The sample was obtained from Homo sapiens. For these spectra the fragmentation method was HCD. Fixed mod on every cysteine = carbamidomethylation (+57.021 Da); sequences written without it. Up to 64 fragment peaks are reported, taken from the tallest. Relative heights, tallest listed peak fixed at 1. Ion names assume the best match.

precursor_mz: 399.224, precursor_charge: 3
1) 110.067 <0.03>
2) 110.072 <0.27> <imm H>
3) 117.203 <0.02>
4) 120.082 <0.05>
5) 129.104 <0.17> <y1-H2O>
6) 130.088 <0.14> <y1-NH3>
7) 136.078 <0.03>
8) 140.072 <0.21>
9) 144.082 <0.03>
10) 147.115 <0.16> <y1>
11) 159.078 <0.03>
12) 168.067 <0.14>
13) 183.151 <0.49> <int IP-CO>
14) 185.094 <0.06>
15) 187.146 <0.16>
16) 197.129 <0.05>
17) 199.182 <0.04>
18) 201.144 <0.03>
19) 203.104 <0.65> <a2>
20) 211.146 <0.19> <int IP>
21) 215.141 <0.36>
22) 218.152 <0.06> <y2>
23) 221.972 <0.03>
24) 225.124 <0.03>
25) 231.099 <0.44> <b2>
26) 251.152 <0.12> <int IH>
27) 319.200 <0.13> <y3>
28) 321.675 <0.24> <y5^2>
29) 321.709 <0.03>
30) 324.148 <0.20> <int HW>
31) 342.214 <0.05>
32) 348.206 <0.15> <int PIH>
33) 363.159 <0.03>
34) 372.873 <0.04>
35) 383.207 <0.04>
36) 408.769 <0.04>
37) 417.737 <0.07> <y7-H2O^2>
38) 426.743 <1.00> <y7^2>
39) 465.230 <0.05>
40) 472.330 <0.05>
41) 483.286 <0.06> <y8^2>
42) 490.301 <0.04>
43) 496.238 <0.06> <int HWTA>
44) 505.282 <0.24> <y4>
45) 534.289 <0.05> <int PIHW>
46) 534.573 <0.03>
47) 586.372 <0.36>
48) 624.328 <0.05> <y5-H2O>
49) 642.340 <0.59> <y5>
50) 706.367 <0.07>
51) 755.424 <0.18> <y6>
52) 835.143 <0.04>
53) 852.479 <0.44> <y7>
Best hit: TEIPIHWTAK
P(correct): 0.99
Runners-up: nothing close
PTMs: none
Monoisotopic mass: 1194.6397 Da
Explained intensity: 74%